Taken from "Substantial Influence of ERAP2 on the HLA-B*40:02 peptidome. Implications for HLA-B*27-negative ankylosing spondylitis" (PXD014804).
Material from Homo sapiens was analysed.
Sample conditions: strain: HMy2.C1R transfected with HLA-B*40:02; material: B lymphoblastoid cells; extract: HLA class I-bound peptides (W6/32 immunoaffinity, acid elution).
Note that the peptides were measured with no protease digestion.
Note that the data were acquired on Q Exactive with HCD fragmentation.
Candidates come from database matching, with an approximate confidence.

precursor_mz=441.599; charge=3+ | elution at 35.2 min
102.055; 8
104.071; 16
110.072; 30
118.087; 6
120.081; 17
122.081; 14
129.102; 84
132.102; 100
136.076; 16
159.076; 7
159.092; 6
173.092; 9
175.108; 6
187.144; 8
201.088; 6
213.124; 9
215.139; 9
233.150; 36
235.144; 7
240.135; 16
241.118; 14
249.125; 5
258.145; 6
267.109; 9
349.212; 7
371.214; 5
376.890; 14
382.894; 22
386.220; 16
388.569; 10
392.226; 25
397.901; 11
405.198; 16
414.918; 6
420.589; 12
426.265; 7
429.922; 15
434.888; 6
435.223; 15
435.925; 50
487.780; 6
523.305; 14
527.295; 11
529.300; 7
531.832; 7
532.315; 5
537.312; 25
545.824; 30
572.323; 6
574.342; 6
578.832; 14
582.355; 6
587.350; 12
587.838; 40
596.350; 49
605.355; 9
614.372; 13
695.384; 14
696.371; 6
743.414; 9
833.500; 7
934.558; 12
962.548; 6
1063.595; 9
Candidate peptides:
  KEWKKKYVTL | 0.90
PTMs: none | Elemental formula: C64H103N15O15 | Monoisotopic mass: 1321.7758 Da | Bonds covered: 4 of 9 | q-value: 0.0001
Fragment matches: imm. E at 102.06; y1+ at 132.10; imm. Y at 136.08; imm. W at 159.09; y2-H2O+ at 215.14; y2+ at 233.15; b2-H2O+ at 240.14; b2-NH3+ at 241.12; b2+ at 258.15; p-NH3+++ at 435.93; b7-NH3++ at 487.78; b8-NH3++ at 537.31; b8++ at 545.82; b4+ at 572.32; b9-NH3++ at 587.84; b9++ at 596.35